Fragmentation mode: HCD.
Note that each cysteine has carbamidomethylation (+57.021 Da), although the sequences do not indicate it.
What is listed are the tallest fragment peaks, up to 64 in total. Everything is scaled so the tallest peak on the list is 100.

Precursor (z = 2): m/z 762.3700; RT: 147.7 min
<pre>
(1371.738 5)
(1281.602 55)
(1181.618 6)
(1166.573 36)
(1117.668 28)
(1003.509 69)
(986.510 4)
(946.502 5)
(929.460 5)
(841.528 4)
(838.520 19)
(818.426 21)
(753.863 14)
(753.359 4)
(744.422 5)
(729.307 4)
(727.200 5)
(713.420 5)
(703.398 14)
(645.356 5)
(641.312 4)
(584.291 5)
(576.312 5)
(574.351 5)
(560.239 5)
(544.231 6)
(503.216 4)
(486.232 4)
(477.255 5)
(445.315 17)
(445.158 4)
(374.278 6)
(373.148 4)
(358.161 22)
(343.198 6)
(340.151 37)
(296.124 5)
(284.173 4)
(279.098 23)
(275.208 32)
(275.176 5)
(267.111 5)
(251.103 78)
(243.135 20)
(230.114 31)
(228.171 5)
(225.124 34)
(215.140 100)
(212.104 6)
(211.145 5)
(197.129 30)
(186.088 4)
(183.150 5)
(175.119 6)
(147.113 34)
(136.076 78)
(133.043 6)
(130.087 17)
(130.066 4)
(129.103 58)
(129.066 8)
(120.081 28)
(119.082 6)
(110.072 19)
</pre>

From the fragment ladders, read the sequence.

Precursor (2+) at m/z 762.3700: neutral mass 1522.725 Da.

Beginning at water plus a proton (19.018), read the y ions from the C-terminus:
y1 147.113: +128.095 = K
y2 275.208: +128.095 = K
y3 374.278: +99.070 = V
y4 445.315: +71.037 = A
y5 574.351: +129.036 = E
y6 703.398: +129.047 = E
y7 818.426: +115.028 = D
y9 1003.509: +185.083 = a gap that may be A + N, or G + Q (this step gives no order)
y10 1166.573: +163.064 = Y
y11 1281.602: +115.029 = D
From: last y ion; to: whole peptide (MH+); difference: 242.13 = a gap that may be E + L/I, or K + N (this step gives no order)

b series, read from the N-terminus, beginning at a proton (1.007):
b2 243.135: +242.128 = a gap that may be E + L/I, or K + N (this step gives no order)
b3 358.161: +115.026 = D

What the steps support is [242.128]DY[185.083]DEEAVKK; they leave the rest open.

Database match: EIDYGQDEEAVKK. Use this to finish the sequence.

EI weighs 242.127, for the gap of 242.128.
GQ weighs 185.080, for the gap of 185.083.
Its calculated mass is 1522.715 Da, and the precursor gives 1522.725.

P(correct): 0.99
Fragment assignments: 147.113 y1, 275.208 y2, 374.278 y3, 445.315 y4, 574.351 y5, 703.398 y6, 818.426 y7, 1003.509 y9, 1166.573 y10, 1281.602 y11, 641.312 y11 2+, 243.135 b2, 358.161 b3, 129.103 y1-H2O, 130.087 y1-NH3, 343.198 y6-H2O 2+, 929.460 y8-NH3, 225.124 b2-H2O, 340.151 b3-H2O, 503.216 b4-H2O, 560.239 b5-H2O, 215.140 a2, 753.359 precursor-H2O 2+, 753.863 precursor-NH3 2+, 186.088 internal GQ, 228.171 internal VK, 251.103 internal DY-CO, 279.098 internal DY, 445.158 internal DEEA, 136.076 Imm-Y